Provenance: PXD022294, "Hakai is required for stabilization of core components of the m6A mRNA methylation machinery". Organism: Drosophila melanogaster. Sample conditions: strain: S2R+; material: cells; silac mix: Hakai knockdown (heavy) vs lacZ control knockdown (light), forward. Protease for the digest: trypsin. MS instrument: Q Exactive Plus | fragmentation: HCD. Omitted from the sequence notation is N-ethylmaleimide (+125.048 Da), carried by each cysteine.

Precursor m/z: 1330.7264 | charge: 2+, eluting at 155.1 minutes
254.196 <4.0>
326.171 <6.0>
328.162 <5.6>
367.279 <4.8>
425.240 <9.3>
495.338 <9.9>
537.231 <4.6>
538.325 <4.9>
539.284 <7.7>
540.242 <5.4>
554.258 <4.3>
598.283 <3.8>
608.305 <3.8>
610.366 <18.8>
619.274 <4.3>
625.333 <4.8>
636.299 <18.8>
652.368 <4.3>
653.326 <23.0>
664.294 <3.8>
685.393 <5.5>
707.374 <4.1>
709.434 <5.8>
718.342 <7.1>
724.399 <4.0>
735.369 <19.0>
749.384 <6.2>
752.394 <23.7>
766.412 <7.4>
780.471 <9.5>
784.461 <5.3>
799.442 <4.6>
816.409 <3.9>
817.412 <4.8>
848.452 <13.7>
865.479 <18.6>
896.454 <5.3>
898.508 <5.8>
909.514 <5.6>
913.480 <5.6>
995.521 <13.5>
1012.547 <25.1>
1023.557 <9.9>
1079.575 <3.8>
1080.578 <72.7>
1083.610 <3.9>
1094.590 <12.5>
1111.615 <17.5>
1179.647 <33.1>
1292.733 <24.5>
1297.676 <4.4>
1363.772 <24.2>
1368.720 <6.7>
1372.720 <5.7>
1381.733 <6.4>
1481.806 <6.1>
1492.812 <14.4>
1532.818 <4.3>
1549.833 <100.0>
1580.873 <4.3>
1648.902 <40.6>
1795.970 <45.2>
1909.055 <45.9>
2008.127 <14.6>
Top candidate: VNNPDLVLFVGEALVGNEAVDQLVK[+8.0142], firm, 99%
Mods: a heavy SILAC label on K25; Formula: C113[13C]6H194N28[15N]2O38; Backbone bonds with an ion: 20 of 24; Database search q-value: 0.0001; Protein match: Signal recognition particle receptor subunit alpha homolog (SrpRalpha, Q9U5L1); Position in protein: 518-542; Protein's organism: Drosophila melanogaster; Observed mass: 2659.438 Da
Fragment matches: {"y2": 254.196, "y3": 367.279, "y4": 495.338, "y5": 610.366, "y6": 709.434, "y7": 780.471, "y8": 909.514, "y9": 1023.557, "y10": 1080.578, "y11": 1179.647, "y12": 1292.733, "y13": 1363.772, "y14": 1492.812, "y15": 1549.833, "y16": 1648.902, "y17": 1795.970, "y18": 1909.055, "y19": 2008.127, "b3": 328.162, "b5": 540.242, "b6": 653.326, "b7": 752.394, "b8": 865.479, "b9": 1012.547, "b10": 1111.615, "b12": 1297.676, "b13": 1368.720, "b14": 1481.806, "b15": 1580.873, "y15-NH3": 1532.818, "y15-H2O^2": 766.412, "b6-NH3": 636.299, "b7-NH3": 735.369, "b8-NH3": 848.452, "b9-NH3": 995.521, "b10-NH3": 1094.590, "a6": 625.333, "a7": 724.399, "internal PDL": 326.171, "internal PDLV": 425.240, "internal PDLVL": 538.325, "internal PDLVLF": 685.393}